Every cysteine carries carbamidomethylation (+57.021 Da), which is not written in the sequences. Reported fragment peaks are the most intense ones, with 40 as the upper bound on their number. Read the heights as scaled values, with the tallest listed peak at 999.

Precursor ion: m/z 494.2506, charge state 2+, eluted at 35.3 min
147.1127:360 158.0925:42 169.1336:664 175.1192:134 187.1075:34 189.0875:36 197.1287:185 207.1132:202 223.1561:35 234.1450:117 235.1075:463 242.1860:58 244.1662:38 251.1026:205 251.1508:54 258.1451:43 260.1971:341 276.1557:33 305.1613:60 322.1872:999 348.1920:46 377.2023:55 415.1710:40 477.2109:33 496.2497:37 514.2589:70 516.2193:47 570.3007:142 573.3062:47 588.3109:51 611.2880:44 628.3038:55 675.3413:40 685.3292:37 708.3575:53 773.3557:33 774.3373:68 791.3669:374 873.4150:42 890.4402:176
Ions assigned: 147.1127 -> y(1) | 276.1557 -> y(2) | 377.2023 -> y(3) | 514.2589 -> y(4) | 628.3038 -> y(5) | 791.3669 -> y(6) | 890.4402 -> y(7) | 197.1287 -> b(2) | 611.2880 -> b(5) | 258.1451 -> y(2)-H2O | 496.2497 -> y(4)-H2O | 773.3557 -> y(6)-H2O | 774.3373 -> y(6)-NH3 | 873.4150 -> y(7)-NH3 | 169.1336 -> a(2) | 415.1710 -> YNH internal | 516.2193 -> YNHT internal
Peptide: PVYNHTEK 0.99
Calculated monoisotopic mass: 986.4821 Da
From protein: Glycine N-acyltransferase-like protein (Glyatl1, B1H250)
Protein positions: 260-267
Species: Rattus norvegicus
Measured neutral mass: 986.487 Da
Specificity: one end was not made by the enzyme
Order taken from the database: none

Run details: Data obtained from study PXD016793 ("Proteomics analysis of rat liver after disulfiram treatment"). The sample derives from Rattus norvegicus. Sample details: strain: Sprague-Dawley; material: liver; treatment: none (standard diet alone); dose: 0 mg/kg body weight; medium: standard diet; time: 12 weeks. Digest: trypsin. Instrument: Q Exactive, HCD.